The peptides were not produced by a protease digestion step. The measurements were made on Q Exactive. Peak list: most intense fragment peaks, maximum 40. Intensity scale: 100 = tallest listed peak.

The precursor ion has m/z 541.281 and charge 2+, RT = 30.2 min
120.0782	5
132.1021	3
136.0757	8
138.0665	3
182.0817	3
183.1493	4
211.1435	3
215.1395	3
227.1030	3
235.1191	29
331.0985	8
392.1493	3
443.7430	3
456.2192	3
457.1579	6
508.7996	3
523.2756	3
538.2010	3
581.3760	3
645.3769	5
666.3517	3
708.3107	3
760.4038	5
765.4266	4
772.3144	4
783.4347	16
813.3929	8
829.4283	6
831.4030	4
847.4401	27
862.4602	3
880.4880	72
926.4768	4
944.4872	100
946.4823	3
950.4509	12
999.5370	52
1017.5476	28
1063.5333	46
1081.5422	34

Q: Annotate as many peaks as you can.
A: 132.1021 [y1], 215.1395 [y2-CH4SO], 235.1191 [b2], 456.2192 [int PSDR], 581.3760 [y5-CH4SO], 645.3769 [y5], 760.4038 [y6], 783.4347 [y7-CH4SO], 829.4283 [y7-H2O], 847.4401 [y7], 880.4880 [y8-CH4SO], 926.4768 [y8-H2O], 944.4872 [y8], 950.4509 [b8], 1081.5422 [precursor]

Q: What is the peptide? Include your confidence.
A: HPSDRPLM(+15.99)L
Conf.: 99%

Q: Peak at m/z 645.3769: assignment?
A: The peak at m/z 645.3769 is the ion y5, which here means the last 5 residues (RPLML), charge 1+.

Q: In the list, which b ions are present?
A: b2 and b8.